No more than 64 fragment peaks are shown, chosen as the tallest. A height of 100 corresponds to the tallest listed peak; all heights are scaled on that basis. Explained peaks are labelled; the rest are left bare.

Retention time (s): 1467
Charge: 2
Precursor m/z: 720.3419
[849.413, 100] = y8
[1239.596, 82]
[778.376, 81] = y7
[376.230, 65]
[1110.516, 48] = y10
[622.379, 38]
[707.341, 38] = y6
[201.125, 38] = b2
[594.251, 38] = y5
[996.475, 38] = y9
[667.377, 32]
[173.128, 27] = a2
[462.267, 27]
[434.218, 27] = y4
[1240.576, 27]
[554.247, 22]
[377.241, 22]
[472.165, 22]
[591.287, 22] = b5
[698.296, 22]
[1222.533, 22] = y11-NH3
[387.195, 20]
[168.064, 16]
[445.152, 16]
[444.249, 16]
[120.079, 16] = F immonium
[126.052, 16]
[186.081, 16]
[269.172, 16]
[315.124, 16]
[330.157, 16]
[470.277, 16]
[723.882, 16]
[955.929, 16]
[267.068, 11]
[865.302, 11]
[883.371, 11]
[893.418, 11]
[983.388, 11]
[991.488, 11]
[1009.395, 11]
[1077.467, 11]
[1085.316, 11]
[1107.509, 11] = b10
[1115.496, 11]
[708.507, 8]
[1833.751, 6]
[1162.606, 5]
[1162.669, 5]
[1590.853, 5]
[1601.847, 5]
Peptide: TVENFAALC[Carbamidomethyl]TGEK
Confidence in the match: 99%
Precursor mass error: -4.8 ppm; Explained intensity: 42%; Observed mass: 1438.669 Da; Order not fixed by the main ion series: T1-V2, G11-K13

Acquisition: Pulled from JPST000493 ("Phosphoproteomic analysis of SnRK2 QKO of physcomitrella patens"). Recorded for this sample: organism: Physcomitrella patens. Protease: trypsin. Instrument = TripleTOF 5600.